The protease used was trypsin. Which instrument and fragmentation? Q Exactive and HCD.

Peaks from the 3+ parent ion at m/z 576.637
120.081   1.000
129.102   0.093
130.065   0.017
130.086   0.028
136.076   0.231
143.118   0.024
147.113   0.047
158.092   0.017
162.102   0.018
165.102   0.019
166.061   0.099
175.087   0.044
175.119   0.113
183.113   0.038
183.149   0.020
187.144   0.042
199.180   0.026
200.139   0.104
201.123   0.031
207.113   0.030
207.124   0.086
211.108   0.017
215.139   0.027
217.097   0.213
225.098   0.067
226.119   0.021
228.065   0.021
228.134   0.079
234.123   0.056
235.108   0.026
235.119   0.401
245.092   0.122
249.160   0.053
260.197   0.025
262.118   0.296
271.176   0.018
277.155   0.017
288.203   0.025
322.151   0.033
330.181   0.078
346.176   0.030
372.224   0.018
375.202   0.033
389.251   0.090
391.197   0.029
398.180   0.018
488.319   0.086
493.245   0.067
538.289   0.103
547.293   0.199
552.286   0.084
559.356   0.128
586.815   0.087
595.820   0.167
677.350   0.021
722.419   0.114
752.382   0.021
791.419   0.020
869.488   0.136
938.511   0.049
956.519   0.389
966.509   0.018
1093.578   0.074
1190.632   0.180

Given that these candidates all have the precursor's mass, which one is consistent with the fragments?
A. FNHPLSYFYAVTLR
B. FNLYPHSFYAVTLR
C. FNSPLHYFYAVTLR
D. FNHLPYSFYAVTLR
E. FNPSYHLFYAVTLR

FNLYPHSFYAVTLR, choice B.

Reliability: 0.99
Explained peaks: 120.08 [Imm-F]; 136.08 [Imm-Y]; 158.09 [y1-NH3]; 175.12 [y1]; 183.11 [internal VT-H2O]; 187.14 [internal TL-CO]; 200.14 [internal NL-CO]; 201.12 [internal VT]; 207.11 [internal SF-CO]; 207.12 [internal PH-CO]; 215.14 [internal TL]; 217.10 [internal SF-H2O]; 225.10 [internal HS]; 228.13 [internal NL]; 234.12 [a2]; 235.11 [internal SF]; 235.12 [internal PH]; 245.09 [b2-NH3]; 249.16 [internal LY-CO]; 262.12 [b2]; 271.18 [y2-NH3]; 277.16 [internal LY]; 288.20 [y2]; 322.15 [internal PHS]; 372.22 [y3-NH3]; 375.20 [b3]; 389.25 [y3]; 391.20 [internal NLY]; 398.18 [internal YPH]; 488.32 [y4]; 538.29 [y9-H2O^2]; 547.29 [y9^2]; 559.36 [y5]; 586.82 [y10-H2O^2]; 595.82 [y10^2]; 677.35 [y11^2]; 722.42 [y6]; 869.49 [y7]; 938.51 [y8-H2O]; 956.52 [y8]; 1093.58 [y9]; 1190.63 [y10]